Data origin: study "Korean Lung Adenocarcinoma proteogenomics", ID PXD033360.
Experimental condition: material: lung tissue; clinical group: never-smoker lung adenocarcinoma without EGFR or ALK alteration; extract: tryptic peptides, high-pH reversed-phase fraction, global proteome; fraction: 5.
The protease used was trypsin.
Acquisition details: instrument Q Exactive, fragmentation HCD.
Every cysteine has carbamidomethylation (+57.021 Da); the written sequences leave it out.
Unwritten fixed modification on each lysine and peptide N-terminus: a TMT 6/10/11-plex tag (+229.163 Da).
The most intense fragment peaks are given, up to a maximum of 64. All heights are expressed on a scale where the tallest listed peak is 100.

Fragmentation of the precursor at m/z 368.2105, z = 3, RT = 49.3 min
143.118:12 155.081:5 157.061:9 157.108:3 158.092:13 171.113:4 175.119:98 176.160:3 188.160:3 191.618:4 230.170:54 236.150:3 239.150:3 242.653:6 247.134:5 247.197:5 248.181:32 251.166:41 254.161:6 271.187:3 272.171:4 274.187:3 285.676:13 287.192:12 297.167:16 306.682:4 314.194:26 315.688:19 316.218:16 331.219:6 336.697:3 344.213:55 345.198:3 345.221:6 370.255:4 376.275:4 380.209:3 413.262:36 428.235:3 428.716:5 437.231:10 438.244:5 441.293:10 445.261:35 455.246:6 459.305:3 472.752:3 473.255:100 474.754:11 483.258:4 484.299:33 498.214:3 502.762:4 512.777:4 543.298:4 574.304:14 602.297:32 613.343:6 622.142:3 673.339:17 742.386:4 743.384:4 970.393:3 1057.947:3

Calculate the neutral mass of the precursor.
1101.610 Da, the result of (m/z minus 1.00728) times 3.

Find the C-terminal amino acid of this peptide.
Arginine [R].

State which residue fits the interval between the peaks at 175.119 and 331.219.
The step is 156.100; arginine (R) has residue mass 156.101 and matches it.

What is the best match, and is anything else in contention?
#1 NEEAVRR (confidence 0.99)

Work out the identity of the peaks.
143.118 → internal AV-CO
157.108 → y1-H2O+
158.092 → y1-NH3+
171.113 → internal AV
175.119 → y1+
230.170 → whole tag
242.653 → y4-NH3++
251.166 → y4++
306.682 → y5-H2O++
314.194 → y2-NH3+
315.688 → y5++
316.218 → a1+
331.219 → y2+
344.213 → b1+
380.209 → y6++
413.262 → y3-NH3+
445.261 → a2+
455.246 → b2-H2O+
473.255 → b2+
484.299 → y4-NH3+
574.304 → a3+
602.297 → b3+
613.343 → y5-NH3+
673.339 → b4+
742.386 → y6-NH3+

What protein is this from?
Cathepsin S (CTSS, P25774), residues 43 to 49.